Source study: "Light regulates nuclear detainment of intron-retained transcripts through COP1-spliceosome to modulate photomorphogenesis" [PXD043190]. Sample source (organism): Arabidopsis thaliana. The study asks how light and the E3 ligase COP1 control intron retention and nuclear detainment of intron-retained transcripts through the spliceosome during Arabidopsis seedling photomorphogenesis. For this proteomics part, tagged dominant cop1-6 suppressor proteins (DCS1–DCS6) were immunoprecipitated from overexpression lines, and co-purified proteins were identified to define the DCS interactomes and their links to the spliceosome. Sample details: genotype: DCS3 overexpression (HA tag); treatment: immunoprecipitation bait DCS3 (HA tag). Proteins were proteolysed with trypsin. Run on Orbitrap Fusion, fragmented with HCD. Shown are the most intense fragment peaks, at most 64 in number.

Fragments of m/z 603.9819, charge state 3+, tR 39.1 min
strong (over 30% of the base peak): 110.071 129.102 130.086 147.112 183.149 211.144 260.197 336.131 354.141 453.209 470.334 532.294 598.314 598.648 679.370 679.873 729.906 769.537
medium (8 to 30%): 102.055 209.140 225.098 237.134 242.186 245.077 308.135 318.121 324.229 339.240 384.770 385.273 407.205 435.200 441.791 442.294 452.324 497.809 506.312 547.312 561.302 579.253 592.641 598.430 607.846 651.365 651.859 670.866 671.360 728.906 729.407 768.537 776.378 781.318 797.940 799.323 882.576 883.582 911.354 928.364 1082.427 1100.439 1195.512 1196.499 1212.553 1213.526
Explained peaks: y(1) +K at 147.112, y(2) +L at 260.197, y(4) +PI at 470.334, y(5) +K at 598.430, y(7) +GL at 768.537, y(7)++ at 384.770, y(8) +N at 882.576, y(8)++ at 441.791, y(9)++ +E at 506.312, y(13)++ at 679.370, y(14)++ +V at 728.906, b(3) +ESH at 354.141, b(4) +V at 453.209, b(8) at 799.323, b(9) +E at 928.364, y(1)-H2O at 129.102, y(1)-NH3 at 130.086, y(2)-H2O at 242.186, y(4)-H2O at 452.324, b(3)-H2O at 336.131, b(4)-H2O at 435.200, b(6)-H2O at 579.253, b(8)-H2O at 781.318, a(1) at 102.055, precursor-NH3+++ at 598.314, int(PI-CO) at 183.149, int(HV-CO) at 209.140, int(PI) at 211.144, int(SH) at 225.098, int(HV) at 237.134, int(DE) at 245.077, int(PIL) at 324.229, int(LKP) at 339.240, imm(H) at 110.071, precursor-NH3+++ 13C at 598.648
Sequence: ESHVGSSDENGLKPILK
Reliability: 0.99
Mods: none; Molecular formula: C77H128N22O28; Matched intensity: 68%; Bond coverage: 9 of 16; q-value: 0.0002; Neutral mass: 1808.924 Da